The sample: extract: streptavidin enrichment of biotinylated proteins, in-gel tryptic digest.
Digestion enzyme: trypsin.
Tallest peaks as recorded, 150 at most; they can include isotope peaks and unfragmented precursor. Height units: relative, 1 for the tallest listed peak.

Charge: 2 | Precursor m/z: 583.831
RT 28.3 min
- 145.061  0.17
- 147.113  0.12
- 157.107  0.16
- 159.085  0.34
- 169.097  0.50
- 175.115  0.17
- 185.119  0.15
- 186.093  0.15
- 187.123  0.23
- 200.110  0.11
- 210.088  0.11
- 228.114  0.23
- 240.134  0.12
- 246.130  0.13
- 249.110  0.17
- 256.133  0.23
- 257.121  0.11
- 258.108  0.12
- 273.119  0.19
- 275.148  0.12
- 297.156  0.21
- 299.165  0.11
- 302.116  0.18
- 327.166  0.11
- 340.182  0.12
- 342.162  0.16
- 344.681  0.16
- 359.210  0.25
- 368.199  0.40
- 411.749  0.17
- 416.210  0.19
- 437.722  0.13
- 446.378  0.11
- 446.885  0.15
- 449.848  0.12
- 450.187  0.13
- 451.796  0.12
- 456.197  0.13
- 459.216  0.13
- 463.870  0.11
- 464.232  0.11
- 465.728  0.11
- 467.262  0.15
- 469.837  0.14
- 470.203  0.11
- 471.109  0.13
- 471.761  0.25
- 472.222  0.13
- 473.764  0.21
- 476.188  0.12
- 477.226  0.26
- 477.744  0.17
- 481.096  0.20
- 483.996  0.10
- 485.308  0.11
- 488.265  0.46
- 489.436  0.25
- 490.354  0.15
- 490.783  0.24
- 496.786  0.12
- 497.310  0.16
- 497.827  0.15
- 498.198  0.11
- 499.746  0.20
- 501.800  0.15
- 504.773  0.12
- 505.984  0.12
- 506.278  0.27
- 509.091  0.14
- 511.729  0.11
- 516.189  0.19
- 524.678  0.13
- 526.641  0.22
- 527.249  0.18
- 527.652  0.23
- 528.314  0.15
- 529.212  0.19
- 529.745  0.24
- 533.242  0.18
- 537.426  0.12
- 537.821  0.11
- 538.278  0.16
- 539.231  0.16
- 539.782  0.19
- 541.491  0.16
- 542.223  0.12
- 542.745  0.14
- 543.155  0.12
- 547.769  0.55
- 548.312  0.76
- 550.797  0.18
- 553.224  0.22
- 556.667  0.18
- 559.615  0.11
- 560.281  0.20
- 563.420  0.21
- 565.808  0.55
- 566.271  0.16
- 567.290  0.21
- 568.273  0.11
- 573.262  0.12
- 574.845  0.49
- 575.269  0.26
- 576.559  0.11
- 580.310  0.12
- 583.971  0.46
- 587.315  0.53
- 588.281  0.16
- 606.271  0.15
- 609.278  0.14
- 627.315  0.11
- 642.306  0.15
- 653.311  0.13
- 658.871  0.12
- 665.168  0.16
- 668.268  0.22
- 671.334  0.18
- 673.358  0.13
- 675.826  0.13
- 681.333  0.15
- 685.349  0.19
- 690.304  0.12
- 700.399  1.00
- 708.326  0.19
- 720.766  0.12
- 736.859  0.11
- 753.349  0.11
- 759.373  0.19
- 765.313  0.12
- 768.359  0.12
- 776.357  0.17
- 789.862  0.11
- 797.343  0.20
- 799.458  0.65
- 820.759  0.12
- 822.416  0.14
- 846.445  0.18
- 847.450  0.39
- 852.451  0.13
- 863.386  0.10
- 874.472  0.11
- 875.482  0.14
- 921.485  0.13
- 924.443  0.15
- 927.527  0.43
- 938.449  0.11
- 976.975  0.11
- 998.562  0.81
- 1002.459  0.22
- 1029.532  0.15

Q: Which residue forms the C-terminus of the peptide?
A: Residue: arginine (R).

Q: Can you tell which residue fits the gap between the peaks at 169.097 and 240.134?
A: The gap comes to 71.037. The residue that fits is alanine (A), residue mass 71.037.

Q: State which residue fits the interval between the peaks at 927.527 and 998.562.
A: gap=71.035; residue=alanine (A); residue mass=71.037

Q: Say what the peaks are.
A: 587.315: y5 | 700.399: y6 | 927.527: y8 | 998.562: y9 | 548.312: y10^2 | 169.097: b2 | 240.134: b3 | 467.262: b5 | 157.107: y1-H2O | 490.783: y9-H2O^2 | 297.156: internal PAQ

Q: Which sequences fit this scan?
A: APAQVLVEPSR (prob. 99%)

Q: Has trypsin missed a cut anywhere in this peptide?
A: No, none.

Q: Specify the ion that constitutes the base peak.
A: Peak m/z 700.399 -> y6: the last 6 residues (LVEPSR), charge 1+.

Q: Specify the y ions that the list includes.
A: y5, y6, y8, y9 and y10.